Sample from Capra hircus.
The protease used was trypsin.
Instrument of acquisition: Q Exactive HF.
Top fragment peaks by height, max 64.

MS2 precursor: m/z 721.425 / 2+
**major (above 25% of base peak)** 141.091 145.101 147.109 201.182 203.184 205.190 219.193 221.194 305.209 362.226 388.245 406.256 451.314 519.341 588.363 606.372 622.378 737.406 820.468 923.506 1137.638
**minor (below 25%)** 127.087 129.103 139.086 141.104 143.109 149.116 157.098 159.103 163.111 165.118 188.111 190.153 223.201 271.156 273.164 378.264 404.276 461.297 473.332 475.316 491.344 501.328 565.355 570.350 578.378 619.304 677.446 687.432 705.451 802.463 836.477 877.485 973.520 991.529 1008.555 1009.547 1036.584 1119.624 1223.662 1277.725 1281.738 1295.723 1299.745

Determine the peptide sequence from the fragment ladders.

The precursor appears at m/z 721.425 with charge 2+; its neutral mass is 1440.835 Da.

Take water plus a proton (19.018) as the start and read the y series from the C-terminus:
y1 451.314: +432.296 = K(+304.21)
y2 565.355: +114.041 = N
y3 622.378: +57.023 = G
y4 737.406: +115.028 = D
y5 836.477: +99.071 = V
y6 923.506: +87.029 = S
y7 1036.584: +113.078 = L/I
Intact peptide (MH+) less the final y ion: 405.26 = T with the terminal +304.21

Series: b; read from: N-terminus; start: a proton (1.007):
b1 406.256: +405.249 = T with the terminal +304.21
b2 519.341: +113.085 = L/I
b3 606.372: +87.031 = S
b4 705.451: +99.079 = V
b5 820.468: +115.017 = D
b6 877.485: +57.017 = G
b7 991.529: +114.044 = N
What is left from the last b ion to MH+ less water: 432.30 = K(+304.21)

[iTRAQ8plex]-TISVDGNK[iTRAQ8plex] matches; calculated mass 1440.840 Da. These steps cannot tell L from I.

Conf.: 99%
Fragment matches: {"451.314": "y1", "565.355": "y2", "622.378": "y3", "737.406": "y4", "836.477": "y5", "923.506": "y6", "1036.584": "y7", "406.256": "b1", "519.341": "b2", "606.372": "b3", "705.451": "b4", "820.468": "b5", "877.485": "b6", "991.529": "b7", "501.328": "b2-H2O", "588.363": "b3-H2O", "687.432": "b4-H2O", "802.463": "b5-H2O", "973.520": "b7-H2O", "378.264": "a1", "491.344": "a2", "578.378": "a3", "677.446": "a4", "305.209": "whole tag"}